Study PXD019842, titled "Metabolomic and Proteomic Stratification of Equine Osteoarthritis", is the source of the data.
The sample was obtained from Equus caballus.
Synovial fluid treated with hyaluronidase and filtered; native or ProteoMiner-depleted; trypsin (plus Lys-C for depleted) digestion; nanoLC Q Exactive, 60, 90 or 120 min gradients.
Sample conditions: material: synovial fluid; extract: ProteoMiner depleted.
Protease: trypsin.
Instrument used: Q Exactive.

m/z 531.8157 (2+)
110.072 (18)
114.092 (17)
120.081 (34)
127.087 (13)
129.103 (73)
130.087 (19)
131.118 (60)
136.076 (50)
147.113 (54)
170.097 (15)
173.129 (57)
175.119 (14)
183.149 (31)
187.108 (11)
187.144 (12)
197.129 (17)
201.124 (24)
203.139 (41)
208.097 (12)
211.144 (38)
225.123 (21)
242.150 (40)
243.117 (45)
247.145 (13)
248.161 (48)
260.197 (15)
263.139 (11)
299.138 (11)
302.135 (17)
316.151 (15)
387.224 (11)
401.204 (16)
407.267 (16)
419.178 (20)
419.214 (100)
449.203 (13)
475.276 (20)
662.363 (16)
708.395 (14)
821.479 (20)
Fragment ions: 147.113 is y1 +K; 260.197 is y2 +L; 407.267 is y3 +F; 708.395 is y6 +SDV; 821.479 is y7 +L; 475.276 is y8(2+) +Q; 242.150 is b2 +LQ; 129.103 is y1-H2O; 130.087 is y1-NH3; 225.123 is b2-NH3; 302.135 is SDV internal; 316.151 is LSD internal; 449.203 is SDVF internal; 120.081 is immonium F
Plausible peptides: {"LQLSDVFLK": "99%"}
Mods: none | Chemical formula: C50H83N11O14 | Calculated monoisotopic mass: 1061.6121 Da | Intensity explained: 34% | Source protein: Complement component C6 (C6, A0A5F5PZ48) | Position in protein: 352-360 | Order taken from the database: S4-V6